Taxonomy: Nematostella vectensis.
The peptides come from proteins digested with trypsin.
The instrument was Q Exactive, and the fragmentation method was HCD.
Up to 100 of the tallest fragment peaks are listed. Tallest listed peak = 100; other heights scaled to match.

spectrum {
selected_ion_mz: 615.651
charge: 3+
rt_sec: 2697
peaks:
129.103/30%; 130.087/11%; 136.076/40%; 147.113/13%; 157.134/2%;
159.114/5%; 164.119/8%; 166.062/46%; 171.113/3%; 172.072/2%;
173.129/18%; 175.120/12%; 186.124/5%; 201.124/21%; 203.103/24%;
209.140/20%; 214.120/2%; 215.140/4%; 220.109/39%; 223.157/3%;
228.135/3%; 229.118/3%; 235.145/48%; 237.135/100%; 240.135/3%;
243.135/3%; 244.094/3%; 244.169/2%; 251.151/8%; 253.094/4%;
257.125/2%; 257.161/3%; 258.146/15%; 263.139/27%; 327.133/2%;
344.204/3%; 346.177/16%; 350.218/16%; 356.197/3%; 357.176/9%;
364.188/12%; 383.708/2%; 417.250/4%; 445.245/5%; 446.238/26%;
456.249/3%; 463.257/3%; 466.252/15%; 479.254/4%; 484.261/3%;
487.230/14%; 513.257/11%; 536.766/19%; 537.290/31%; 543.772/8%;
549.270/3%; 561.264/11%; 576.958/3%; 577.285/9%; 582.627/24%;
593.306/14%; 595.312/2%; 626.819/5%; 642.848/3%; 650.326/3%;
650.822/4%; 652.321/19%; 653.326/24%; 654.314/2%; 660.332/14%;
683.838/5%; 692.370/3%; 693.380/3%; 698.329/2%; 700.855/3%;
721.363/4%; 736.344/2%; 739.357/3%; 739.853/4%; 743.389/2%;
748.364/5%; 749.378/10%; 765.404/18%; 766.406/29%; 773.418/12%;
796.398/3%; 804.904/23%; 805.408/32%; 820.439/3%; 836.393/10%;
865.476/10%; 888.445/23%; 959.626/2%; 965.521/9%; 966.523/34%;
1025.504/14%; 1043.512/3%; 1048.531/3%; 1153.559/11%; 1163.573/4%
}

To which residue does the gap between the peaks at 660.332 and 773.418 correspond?
The spacing of 113.086 matches leucine or isoleucine (L/I), whose residue mass is 113.084.

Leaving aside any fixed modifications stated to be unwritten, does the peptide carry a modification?
No, nothing to report.

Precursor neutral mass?
The value is 1843.931 Da, the product of (m/z − 1.00728) and 3.

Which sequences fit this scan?
VHLENVGAHDIVDGNQK
Confidence in the match: very strong, 99%

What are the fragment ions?
237.135: b2 | 805.408: y15^2 isotope | 129.103: y1-18 | 446.238: y4 | 582.627: y16^3 | 804.904: y15^2 | 888.445: y8 | 209.140: a2 | 536.766: b10^2 | 350.218: b3 | 258.146: y2-17 | 593.306: b5 | 660.332: y6 | 1025.504: y9 | 147.113: y1 | 773.418: y7 | 513.257: y9^2 | 561.264: y5 | 1153.559: y11 | 130.087: y1-17 | 357.176: internal-LEN | 577.285: y11^2 | 626.819: y12^2 | 683.838: y13^2 | 748.364: y14^2 | 739.853: y14-17^2 | 739.357: y14-18^2 | 240.135: b4^2 | 820.439: b8 | 228.135: internal-VGA | 456.249: internal-LENV | 257.161: y2-18 | 796.398: y15-17^2 | 692.370: b6